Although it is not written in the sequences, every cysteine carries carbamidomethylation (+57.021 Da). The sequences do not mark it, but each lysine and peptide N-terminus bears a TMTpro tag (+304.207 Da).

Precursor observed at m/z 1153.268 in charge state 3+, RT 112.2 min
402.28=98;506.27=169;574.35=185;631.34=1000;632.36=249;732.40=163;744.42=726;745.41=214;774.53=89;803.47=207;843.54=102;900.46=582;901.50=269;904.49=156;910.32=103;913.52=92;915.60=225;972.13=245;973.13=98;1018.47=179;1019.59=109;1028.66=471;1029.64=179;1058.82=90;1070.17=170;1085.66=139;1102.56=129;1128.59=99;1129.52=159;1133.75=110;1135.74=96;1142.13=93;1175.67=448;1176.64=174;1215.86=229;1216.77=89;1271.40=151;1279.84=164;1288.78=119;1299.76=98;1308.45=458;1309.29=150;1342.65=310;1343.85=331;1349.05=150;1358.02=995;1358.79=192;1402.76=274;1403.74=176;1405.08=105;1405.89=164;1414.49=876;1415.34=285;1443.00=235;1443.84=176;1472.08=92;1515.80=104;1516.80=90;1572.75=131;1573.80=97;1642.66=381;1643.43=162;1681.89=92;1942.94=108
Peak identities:
402.28 y3
574.35 y5
631.34 y6
744.42 y7
843.54 y8
900.46 y9
1175.67 y11
1288.78 y12
1402.76 y13
1515.80 y14
1058.82 y19^2+
506.27 b2
732.40 b4
803.47 b5
904.49 b6
1018.47 b7
1342.65 b10
1572.75 b12
915.60 b14^2+
1942.94 b15
972.13 b15^2+
1085.66 b17^2+
1142.13 b18^2+
1215.86 b19^2+
1279.84 b20^2+
1308.45 b21^2+
1358.02 b22^2+
1414.49 b23^2+
1443.00 b24^2+
1642.66 b28^2+
1128.59 b8-H2O
1129.52 b8-NH3
1028.66 y10 or b16^2+
632.36 y6 isotope
745.41 y7 isotope
901.50 y9 isotope
1019.59 b7 isotope
1176.64 y11 isotope
1403.74 y13 isotope
1516.80 y14 isotope
1573.80 b12 isotope
ID: SNPEATNQPVTEQEILNIFQGVIGGDNIR - 0.99
Chemical formula: C143[13C]7H242N40[15N]2O51
Monoisotopic mass: 3456.7810 Da
Bonds covered: 20 of 28
Organism: Homo sapiens

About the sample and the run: In terms of species, the sample is from Homo sapiens. Experimental condition: material: retina (macular punch inferior to fovea); mixed in multiplex: post-mortem interval 12 h and 18 h, 7 donors; fraction: high pH fraction 27% acetonitrile. Digestion was done with trypsin. Instrument: Orbitrap Eclipse, CID. Low-resolution MS/MS; allow 0.5 m/z on fragment masses.